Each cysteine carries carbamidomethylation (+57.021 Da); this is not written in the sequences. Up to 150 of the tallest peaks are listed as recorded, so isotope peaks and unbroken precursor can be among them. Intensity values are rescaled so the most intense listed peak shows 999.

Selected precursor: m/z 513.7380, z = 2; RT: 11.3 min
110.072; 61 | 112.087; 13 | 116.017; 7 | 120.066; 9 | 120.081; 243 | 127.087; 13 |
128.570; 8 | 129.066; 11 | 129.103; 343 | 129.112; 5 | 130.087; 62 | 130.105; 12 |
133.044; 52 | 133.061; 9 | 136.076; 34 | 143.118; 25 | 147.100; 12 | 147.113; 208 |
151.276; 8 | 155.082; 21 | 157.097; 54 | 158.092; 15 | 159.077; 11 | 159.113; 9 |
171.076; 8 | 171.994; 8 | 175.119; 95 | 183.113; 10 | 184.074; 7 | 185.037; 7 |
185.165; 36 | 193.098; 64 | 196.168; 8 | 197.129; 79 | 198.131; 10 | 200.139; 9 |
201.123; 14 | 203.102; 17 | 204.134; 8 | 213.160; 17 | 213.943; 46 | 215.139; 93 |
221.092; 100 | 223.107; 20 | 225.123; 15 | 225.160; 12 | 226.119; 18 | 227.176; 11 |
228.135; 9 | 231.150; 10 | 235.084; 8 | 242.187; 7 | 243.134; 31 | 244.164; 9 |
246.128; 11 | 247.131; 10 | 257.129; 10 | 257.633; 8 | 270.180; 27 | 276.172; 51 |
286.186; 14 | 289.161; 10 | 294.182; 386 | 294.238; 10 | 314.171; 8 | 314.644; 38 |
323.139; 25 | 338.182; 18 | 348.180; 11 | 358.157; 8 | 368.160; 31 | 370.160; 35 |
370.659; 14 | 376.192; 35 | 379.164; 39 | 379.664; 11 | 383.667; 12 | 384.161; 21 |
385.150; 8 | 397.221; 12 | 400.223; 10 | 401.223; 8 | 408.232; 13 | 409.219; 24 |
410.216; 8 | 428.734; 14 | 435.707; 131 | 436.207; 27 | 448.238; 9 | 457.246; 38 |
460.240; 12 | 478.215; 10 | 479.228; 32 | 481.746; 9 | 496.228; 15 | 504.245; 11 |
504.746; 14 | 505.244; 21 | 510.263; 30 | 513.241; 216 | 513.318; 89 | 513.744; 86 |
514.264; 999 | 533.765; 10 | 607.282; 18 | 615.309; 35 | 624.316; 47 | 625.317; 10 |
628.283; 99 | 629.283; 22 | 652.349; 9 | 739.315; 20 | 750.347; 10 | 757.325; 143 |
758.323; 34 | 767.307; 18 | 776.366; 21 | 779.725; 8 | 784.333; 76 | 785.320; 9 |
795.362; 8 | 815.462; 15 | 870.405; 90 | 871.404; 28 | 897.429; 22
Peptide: EICNTAYR (prob. 99%)
Theoretical neutral mass: 1025.4600 Da | Mass error: +1.4 ppm | Intensity explained: 12% | Bonds covered: 7 of 7 | Species: Danio rerio | Measured neutral mass: 1025.461 Da | Residues the ladder does not order: none
Peak labels: R-NH3 immonium = 112.087, R immonium = 129.112, C(cam) immonium = 133.044, Y immonium = 136.076, y1-NH3 = 158.092, y1 = 175.119, a2 = 215.139, b2-H2O = 225.123, b2 = 243.134, y2 = 338.182, y6-H2O++ = 383.667, y6-NH3++ = 384.161, b3-H2O = 385.150, y3 = 409.219, y4 = 510.263, y5-NH3 = 607.282, y5 = 624.316, y5 M+1 = 625.317, y6-NH3 = 767.307, y6 = 784.333, y7 = 897.429

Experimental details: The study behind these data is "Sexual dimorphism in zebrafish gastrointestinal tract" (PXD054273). Sample from Danio rerio. Conditions of this sample: material: gastrointestinal tract. Protein cleavage by trypsin. Run on Q Exactive HF, fragmented with HCD.